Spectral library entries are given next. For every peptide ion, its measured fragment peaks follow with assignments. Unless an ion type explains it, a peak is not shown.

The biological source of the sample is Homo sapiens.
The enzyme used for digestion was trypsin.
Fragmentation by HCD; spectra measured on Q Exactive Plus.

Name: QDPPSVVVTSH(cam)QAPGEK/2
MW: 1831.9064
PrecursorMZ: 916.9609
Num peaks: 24
147.113 9 y1
226.082 14 b2-H2O
244.093 20 b2
264.134 12 PPS-H2O internal
282.145 17 PPS internal
284.124 14 PGE internal
324.119 18 b3-NH3
333.177 8 y3
341.145 14 b3
381.212 20 PPSV internal
430.230 100 y4
480.282 20 PPSVV internal
501.268 24 y5
579.351 10 PPSVVV internal
629.326 11 y6
786.911 11 y15-NH3++
787.417 16 y15-NH3++ iso1
795.419 29 y15++
823.413 10 y7
910.436 9 y8
911.444 10 y8 iso1
1011.482 18 y9
1110.554 19 y10
1209.624 17 y11
How sure: 90%

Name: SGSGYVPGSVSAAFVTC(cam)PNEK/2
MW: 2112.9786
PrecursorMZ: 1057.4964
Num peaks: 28
193.096 5 GY-CO internal
221.090 5 GY internal
224.101 7 PGS-H2O internal
242.111 9 PGS internal
271.102 18 b4-H2O
289.111 8 b4
308.121 7 SGY internal
341.142 6 PNE internal
341.180 10 VPGS internal
424.178 46 a5
434.163 41 b5-H2O
452.174 29 b5
487.246 47 y4
523.246 19 a6
533.231 25 b6-H2O
551.241 19 b6
647.275 21 y5
748.324 45 y6
782.380 6 y15++
847.391 27 y7
994.460 24 y8
1065.498 24 y9
1136.515 8 y10
1223.571 27 y11
1409.650 6 y13
1466.670 6 y14
1546.719 9 y15-NH3
1563.731 100 y15
How sure: 99%

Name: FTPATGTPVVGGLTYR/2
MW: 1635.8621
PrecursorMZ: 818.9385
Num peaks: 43
120.081 11 imm F
136.075 3 imm Y
141.102 17 PA-CO internal
159.076 2 TG internal
169.097 29 PA internal
169.133 2 PV-CO internal
173.091 2 AT internal
175.119 7 y1
181.097 2 TP-H2O internal
197.128 4 PV internal
199.107 3 TP internal
221.128 15 a2
231.112 2 b2-H2O
242.113 2 TGT-H2O internal
249.123 7 b2
252.134 9 TPA-H2O internal
260.123 3 TGT internal
270.144 18 TPA internal
327.165 7 PATG internal
428.212 13 PATGT internal
439.229 2 y3
481.276 5 y9++
551.304 2 y11-H2O++
557.271 2 b6-H2O
601.830 3 y12-H2O++
609.332 4 y5
658.316 3 b7-H2O
666.356 20 y6
685.873 12 y14-H2O++
694.880 5 y14++
695.383 5 y14++ iso1
765.424 14 y7
864.498 5 y8
944.518 3 y9-NH3
961.543 100 y9
1062.589 10 y10
1101.599 3 y11-H2O
1119.613 28 y11
1202.647 3 y12-H2O
1220.661 25 y12
1291.699 9 y13
1370.739 2 y14-H2O
1388.751 14 y14
How sure: 99%

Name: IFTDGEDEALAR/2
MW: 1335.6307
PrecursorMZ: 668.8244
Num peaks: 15
102.055 11 imm E
120.081 100 imm F
175.119 20 y1
233.164 73 a2
246.155 6 y2
261.160 23 b2
430.276 10 y4
559.319 25 y5
674.345 17 y6
803.381 6 y7
860.406 38 y8
975.433 26 y9
1058.465 5 y10-H2O
1076.483 46 y10
1223.554 10 y11
How sure: 99%

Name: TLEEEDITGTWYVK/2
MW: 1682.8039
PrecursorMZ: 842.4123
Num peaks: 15
129.101 21 y1-H2O
130.085 6 y1-NH3
136.075 36 imm Y
147.112 13 y1
159.091 8 imm W
187.143 100 a2
215.138 41 b2
246.179 6 y2
344.178 6 b3
409.243 8 y3
595.328 7 y4
753.389 7 y6
854.432 23 y7
1082.544 13 y9
1211.593 6 y10
How sure: 99%